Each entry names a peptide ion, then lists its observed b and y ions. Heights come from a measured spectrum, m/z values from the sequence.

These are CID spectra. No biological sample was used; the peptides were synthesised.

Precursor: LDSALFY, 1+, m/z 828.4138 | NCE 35
(329.150 200) "y2"
(387.187 300) "b4"
(442.234 500) "y3"
(500.271 2700) "b5"
(647.340 7998) "b6"
(715.330 10000) "y6"

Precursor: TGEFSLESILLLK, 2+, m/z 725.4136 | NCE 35
(260.197 1100) "y2"
(288.119 1700) "b3"
(373.281 2300) "y3"
(435.187 1600) "b4"
(486.365 4099) "y4"
(522.219 900) "b5"
(581.858 600) "y10²⁺"
(599.449 2300) "y5"
(635.304 1500) "b6"
(646.379 700) "y11²⁺"
(674.890 200) "y12²⁺"
(686.481 5498) "y6"
(764.346 1500) "b7"
(815.524 9702) "y7"
(851.378 600) "b8"
(928.608 6299) "y8"
(964.462 900) "b9"
(1015.640 10000) "y9"
(1077.546 2100) "b10"
(1162.708 7002) "y10"
(1190.630 1700) "b11"
(1291.751 400) "y11"
(1303.714 1600) "b12"
(1348.772 100) "y12"

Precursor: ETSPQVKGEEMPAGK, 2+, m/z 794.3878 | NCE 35
(372.224 4194) "y4"
(414.217 323) "b8²⁺"
(503.265 2258) "y5"
(632.307 1290) "y6"
(635.827 10000) "y12²⁺"
(642.309 968) "b6"
(679.343 4194) "y13²⁺"
(721.335 645) "b14²⁺"
(729.867 7417) "y14²⁺"
(761.350 323) "y7"
(770.404 645) "b7"
(818.371 5161) "y8"
(946.466 4194) "y9"
(956.468 968) "b9"
(1045.535 1613) "y10"
(1085.511 1936) "b10"
(1216.551 2258) "b11"
(1270.646 968) "y12"
(1384.641 645) "b13"
(1441.663 323) "b14"

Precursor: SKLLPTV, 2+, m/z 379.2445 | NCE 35
(118.086 300) "y1"
(216.134 900) "b2"
(219.134 100) "y2"
(316.187 8701) "y3"
(320.705 400) "b6²⁺"
(329.218 400) "b3"
(429.271 300) "y4"
(442.302 10000) "b4"
(539.355 100) "b5"
(542.355 800) "y5"
(640.403 1300) "b6"

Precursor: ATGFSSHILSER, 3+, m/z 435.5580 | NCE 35
(173.092 1100) "b2"
(344.656 100) "b7²⁺"
(377.182 200) "b4"
(391.194 300) "y3"
(401.198 200) "b8²⁺"
(421.230 500) "y7²⁺"
(457.740 200) "b9²⁺"
(464.746 1400) "y8²⁺"
(504.278 200) "y4"
(538.280 1000) "y9²⁺"
(566.791 10000) "y10²⁺"
(617.362 1100) "y5"

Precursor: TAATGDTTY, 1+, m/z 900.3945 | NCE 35
(283.129 282) "y2"
(345.177 1409) "b4"
(384.177 845) "y3"
(402.198 282) "b5"
(499.203 2253) "y4"
(517.225 3521) "b6"
(556.225 1267) "y5"
(618.273 5352) "b7"
(657.273 10000) "y6"
(719.321 8027) "b8"
(728.310 8169) "y7"

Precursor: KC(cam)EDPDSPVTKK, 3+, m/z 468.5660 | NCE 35
(275.208 100) "y2"
(286.692 800) "y5²⁺"
(315.631 100) "b5²⁺"
(330.208 3301) "y6²⁺"
(373.145 200) "b6²⁺"
(376.255 300) "y3"
(387.721 100) "y7²⁺"
(416.661 300) "b7²⁺"
(418.175 300) "b3"
(436.248 10000) "y8²⁺"
(475.324 300) "y4"
(514.721 200) "b9²⁺"
(533.202 5200) "b4"
(565.245 100) "b10²⁺"
(572.377 1000) "y5"
(629.293 300) "b11²⁺"
(630.255 300) "b5"
(638.298 1600) "y11²⁺"
(659.409 400) "y6"
(745.282 1801) "b6"
(774.436 100) "y7"
(832.314 400) "b7"